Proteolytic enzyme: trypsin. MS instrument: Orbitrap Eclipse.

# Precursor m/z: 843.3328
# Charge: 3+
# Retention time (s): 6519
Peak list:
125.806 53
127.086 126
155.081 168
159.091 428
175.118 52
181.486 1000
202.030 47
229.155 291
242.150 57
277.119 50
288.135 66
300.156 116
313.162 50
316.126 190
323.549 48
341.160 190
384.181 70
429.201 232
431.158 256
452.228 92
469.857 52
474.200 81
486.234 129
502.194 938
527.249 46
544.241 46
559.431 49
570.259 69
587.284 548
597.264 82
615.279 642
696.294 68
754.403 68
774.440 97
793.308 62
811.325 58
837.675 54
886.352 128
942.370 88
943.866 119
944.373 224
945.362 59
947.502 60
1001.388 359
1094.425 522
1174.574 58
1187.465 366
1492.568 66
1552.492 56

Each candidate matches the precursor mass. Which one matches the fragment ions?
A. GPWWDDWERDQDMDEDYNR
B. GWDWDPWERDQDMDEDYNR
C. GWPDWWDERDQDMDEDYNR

The answer is A, GPWWDDWERDQDMDEDYNR. Compare the matched b and y ions: 14 for A, 7 for B and 9 for C.

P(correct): 0.99
Marked peaks:
ion	m/z
a2	127.09
b2	155.08
immonium W	159.09
y1	175.12
a3	313.16
b3	341.16
int DWE	431.16
y3	452.23
b4	527.25
y5	696.29
y12++	793.31
y6	811.33
y13++	886.35
y7	942.37
y14++	943.87
y14++ isotope	944.37
y15++	1001.39
y16++	1094.43
y17++	1187.47